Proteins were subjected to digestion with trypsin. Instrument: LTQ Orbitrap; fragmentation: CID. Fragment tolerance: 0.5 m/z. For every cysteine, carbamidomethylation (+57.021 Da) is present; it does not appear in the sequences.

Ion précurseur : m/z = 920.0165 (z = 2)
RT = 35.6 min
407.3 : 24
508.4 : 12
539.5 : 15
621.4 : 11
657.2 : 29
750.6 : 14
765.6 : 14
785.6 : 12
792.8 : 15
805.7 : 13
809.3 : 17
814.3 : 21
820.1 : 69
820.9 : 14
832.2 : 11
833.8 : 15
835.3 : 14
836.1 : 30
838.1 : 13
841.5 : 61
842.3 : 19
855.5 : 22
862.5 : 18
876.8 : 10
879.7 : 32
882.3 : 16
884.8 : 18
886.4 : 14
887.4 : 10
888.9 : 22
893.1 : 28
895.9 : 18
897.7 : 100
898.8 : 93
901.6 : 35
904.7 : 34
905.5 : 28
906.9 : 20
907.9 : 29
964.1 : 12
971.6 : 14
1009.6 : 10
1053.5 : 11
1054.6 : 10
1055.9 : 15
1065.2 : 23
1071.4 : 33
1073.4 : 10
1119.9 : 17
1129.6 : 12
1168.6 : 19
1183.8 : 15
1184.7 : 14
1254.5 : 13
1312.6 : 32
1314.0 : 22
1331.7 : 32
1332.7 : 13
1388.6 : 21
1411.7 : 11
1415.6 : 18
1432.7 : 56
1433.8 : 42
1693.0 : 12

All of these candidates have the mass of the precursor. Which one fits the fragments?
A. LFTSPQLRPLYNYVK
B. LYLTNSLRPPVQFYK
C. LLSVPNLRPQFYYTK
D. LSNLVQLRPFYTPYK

D fits best. Matches (b and y ions) = 1 for A, 4 for B, 2 for C and 13 for D.

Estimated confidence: very strong, 99%
Annotation: y8 (1071.4); y10 (1312.6); y11 (1411.7); y13++ (820.1); b10 (1168.6); b11 (1331.7); b12 (1432.7); b13++ (765.6); y8-H2O (1053.5); b12-NH3 (1415.6); b11 iso1 (1332.7); b12 iso1 (1433.8)